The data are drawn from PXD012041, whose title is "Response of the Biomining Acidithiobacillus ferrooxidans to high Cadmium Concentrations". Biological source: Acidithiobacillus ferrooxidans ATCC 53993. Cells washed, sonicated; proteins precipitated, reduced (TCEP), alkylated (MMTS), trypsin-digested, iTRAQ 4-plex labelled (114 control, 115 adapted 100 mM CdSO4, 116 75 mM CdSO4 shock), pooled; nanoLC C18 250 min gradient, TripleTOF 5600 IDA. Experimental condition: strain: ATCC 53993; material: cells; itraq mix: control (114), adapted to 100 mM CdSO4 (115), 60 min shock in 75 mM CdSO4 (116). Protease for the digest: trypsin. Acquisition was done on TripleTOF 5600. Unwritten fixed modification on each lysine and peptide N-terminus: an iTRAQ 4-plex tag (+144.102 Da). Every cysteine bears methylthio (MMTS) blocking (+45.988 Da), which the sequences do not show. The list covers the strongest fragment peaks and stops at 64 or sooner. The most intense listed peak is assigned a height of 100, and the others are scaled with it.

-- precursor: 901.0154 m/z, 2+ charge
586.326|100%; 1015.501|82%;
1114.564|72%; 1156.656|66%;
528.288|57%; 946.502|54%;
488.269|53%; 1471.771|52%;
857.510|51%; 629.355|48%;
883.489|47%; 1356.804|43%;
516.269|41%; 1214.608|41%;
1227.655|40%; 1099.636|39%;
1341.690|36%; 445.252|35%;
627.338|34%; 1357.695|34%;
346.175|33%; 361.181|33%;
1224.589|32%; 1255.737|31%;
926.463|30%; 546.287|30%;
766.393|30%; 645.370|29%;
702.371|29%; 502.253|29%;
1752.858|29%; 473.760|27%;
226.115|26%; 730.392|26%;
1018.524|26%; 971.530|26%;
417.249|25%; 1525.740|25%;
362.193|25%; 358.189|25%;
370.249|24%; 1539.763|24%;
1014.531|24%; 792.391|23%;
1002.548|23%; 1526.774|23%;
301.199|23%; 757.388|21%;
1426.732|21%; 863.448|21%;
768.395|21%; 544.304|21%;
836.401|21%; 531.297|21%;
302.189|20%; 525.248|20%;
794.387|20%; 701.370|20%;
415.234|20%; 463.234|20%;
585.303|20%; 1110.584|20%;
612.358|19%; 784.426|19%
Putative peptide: SNVTVGPPVELLIYR, 0.90
PTMs: only the fixed ones
Mass error: -5.8 ppm
Share of listed intensity explained: 14%
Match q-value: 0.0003
Measured neutral mass: 1800.016 Da
Matched peaks: 1099.64 -> y9, 1156.66 -> y10, 1255.74 -> y11, 1356.80 -> y12, 445.25 -> b3, 645.37 -> b5, 528.29 -> b4-H2O